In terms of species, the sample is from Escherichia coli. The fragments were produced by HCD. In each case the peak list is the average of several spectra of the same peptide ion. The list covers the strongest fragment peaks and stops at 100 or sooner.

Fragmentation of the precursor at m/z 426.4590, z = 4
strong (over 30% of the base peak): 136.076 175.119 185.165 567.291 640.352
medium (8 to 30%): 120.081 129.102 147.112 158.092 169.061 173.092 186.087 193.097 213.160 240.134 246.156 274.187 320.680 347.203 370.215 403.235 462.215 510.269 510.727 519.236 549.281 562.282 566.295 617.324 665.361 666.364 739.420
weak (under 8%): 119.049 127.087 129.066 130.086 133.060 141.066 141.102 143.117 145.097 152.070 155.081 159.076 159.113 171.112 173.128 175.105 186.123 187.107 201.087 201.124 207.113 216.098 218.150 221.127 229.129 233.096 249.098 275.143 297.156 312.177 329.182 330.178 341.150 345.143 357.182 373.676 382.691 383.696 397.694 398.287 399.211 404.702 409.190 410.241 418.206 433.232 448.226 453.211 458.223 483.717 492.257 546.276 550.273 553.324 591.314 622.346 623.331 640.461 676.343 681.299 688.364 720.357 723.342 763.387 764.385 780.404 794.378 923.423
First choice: AGGKHN(deam)DLENVGYTAR
Confidence: secure, 99%
Chemical formula: C71H111N23O26
Explained intensity: 46%
Cleavages seen: 11 of 15
Order not fixed by the main ion series: A1-G2, K4-D7
Peaks accounted for:
y1	175.119
y2	246.156
y3	347.203
y4	510.269
y5	567.291
y6	666.364
y7	780.404
b2	129.066
b3	186.087
b7	681.299
b7++	341.150
b8	794.378
b8++	397.694
b9	923.423
b9++	462.215
b10++	519.236
y2-NH3	229.129
y3-NH3	330.178
y4-H2O	492.257
y5-H2O	549.281
y5-H2O++	275.143
b4-NH3	297.156
b5-H2O	433.232
b9-H2O++	453.211
b10-NH3++	510.727
a3	158.092
int(TA-CO)	145.097
int(TA-H2O)	155.081
int(TA)	173.092
int(GK)	186.123
int(LEN)	357.182
Y immonium	136.076